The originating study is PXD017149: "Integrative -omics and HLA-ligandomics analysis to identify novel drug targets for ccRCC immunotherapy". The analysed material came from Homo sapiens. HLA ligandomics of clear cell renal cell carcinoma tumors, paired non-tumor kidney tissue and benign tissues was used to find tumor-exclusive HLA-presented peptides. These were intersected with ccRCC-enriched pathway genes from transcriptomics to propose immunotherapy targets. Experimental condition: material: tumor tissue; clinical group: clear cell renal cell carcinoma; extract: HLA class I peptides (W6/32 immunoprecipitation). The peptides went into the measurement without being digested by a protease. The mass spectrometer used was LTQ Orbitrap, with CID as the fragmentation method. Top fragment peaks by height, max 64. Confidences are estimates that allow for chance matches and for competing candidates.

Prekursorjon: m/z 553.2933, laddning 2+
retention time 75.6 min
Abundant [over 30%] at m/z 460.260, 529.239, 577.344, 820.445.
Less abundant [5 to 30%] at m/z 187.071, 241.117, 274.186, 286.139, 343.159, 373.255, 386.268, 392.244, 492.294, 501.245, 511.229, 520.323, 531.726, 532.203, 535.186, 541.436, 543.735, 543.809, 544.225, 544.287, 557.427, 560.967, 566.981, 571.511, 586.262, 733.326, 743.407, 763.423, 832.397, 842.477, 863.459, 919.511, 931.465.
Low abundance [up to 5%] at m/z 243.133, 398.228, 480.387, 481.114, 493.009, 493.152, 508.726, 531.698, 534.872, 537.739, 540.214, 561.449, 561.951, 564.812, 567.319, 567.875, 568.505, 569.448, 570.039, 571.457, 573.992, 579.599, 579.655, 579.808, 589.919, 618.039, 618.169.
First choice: DAVGWGFVVR
Reliability: very strong, 99%
Mods: none
Monoisotopic mass: 1104.5716 Da
Error: +0.4 ppm
Explained intensity: 61%
Source protein: DEP domain-containing mTOR-interacting protein (DEPTOR, Q8TB45)
Position in protein: 336-345
Observed mass: 1104.572 Da
Stretches of unproven order: D1-A2
Interpreted peaks:
m/z 820.445: y(7)
m/z 577.344: y(5)
m/z 529.239: b(5)
m/z 460.260: y(8)++
m/z 763.423: y(6)
m/z 286.139: b(3)
m/z 544.287: precursor-H2O++
m/z 520.323: y(4)
m/z 373.255: y(3)
m/z 832.397: b(8)
m/z 343.159: b(4)
m/z 931.465: b(9)
m/z 501.245: a(5)
m/z 274.186: y(2)
m/z 187.071: b(2)
m/z 733.326: b(7)
m/z 511.229: b(5)-H2O
m/z 919.511: y(8)
m/z 586.262: b(6)